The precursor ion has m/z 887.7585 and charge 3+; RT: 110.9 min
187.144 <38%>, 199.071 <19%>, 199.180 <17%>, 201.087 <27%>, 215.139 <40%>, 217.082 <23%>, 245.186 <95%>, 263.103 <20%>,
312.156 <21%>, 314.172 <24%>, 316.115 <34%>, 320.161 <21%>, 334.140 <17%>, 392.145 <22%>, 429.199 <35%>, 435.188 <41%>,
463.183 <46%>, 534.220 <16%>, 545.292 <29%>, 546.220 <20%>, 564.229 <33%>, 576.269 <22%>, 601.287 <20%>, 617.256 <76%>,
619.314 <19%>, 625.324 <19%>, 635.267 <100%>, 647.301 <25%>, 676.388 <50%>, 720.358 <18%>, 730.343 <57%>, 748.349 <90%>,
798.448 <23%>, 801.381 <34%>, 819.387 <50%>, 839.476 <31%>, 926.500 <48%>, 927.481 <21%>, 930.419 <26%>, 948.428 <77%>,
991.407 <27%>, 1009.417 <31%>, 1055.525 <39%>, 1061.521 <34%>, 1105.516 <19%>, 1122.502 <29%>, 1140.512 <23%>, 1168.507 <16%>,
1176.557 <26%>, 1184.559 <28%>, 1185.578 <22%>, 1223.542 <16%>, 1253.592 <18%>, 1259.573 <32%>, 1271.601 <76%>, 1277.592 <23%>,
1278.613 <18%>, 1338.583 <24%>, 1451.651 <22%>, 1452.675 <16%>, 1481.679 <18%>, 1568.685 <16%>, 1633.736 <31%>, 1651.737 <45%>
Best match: TAFDEAIAELDTLSEESYKDSTLI
Estimated confidence: confident
Other possibilities: nothing close
Formula: C116H181N25O46
Calculated mass: 2660.2593 Da
Mass error: -2.1 ppm
Intensity explained: 67%
Source protein: 14-3-3 protein zeta/delta (YWHAZ, P63104)
Protein's organism: Homo sapiens
Measured neutral mass: 2660.254 Da
Residues whose order the peaks leave open: T1-F3, E16-Y18, K19-T22
Interpreted peaks:
  187.144 int(TL-CO)
  199.071 int(DT-H2O)
  201.087 int(EA)
  215.139 int(TL)
  217.082 int(DT)
  245.186 y2
  263.103 int(FD)
  314.172 int(EAI)
  316.115 int(DEA)
  320.161 b3
  334.140 int(AFD)
  392.145 int(FDE)
  429.199 int(DEAI)
  435.188 b4
  463.183 int(AFDE)
  546.220 b5-H2O
  564.229 b5
  617.256 b6-H2O
  635.267 b6
  676.388 y6
  720.358 a7
  730.343 b7-H2O
  748.349 b7
  801.381 b8-H2O
  819.387 b8
  930.419 b9-H2O
  948.428 b9
  1055.525 y9
  1061.521 b10
  1176.557 b11
  1184.559 y10
  1253.592 y11-H2O
  1259.573 b12-H2O
  1271.601 y11
  1277.592 b12

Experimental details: The sample is from Homo sapiens. Recorded for this sample: material: lung tissue; clinical group: lung adenocarcinoma tumor; method: nanoLC-MS/MS, Q Exactive Plus, data-dependent, label-free. MS2 fragmentation method: HCD.